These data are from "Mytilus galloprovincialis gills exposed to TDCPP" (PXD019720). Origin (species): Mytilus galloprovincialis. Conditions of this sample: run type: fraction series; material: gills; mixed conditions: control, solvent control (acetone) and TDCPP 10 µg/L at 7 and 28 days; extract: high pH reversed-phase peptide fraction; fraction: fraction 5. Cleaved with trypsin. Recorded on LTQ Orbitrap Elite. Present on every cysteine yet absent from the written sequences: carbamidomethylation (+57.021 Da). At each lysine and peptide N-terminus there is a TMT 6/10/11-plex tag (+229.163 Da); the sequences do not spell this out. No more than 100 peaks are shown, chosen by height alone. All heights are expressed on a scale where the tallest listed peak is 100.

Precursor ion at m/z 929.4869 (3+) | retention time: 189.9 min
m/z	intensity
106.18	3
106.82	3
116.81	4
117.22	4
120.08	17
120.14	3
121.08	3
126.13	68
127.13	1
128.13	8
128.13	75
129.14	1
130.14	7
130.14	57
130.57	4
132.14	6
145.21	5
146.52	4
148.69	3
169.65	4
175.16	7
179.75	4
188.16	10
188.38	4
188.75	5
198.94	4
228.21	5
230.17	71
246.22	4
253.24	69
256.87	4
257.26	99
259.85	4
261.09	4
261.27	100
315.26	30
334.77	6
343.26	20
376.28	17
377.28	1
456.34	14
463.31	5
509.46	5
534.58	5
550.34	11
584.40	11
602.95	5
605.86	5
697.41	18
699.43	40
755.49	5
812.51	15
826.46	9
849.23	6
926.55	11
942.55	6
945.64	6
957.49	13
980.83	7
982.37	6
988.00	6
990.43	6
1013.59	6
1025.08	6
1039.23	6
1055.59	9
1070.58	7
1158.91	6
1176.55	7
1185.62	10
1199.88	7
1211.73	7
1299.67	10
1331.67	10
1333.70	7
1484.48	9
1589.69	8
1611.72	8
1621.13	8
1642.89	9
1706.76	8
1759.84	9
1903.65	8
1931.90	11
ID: ILQDLNEEDRFNIMEFSSK
Chance of being right: 99%
Other candidates: none in contention
Modified residues: only the fixed ones
Chemical formula: C117[13C]8H198N28[15N]2O39S
Explained intensity: 48%
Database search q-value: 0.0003
From protein: Uncharacterized protein (MGAL_10B088817, A0A8B6HEA1)
Order taken from the database: E8-D9, R10-N12
Ions assigned:
tag reporter	128.13
cleaved tag	230.17
tag reporter	126.13
tag reporter	130.14
b4	699.43
a1	315.26
b1	343.26
y4	697.41
y1	376.28
imm(F)	120.08
b5	812.51
b2	456.34
y6	957.49
b3	584.40
b6	926.55
y3	550.34
b9	1299.67
y5	826.46
b7	1055.59
tag reporter	128.13
tag reporter	130.14
y7	1070.58
y2	463.31
y1 isotope	377.28
tag reporter	127.13
tag reporter	129.14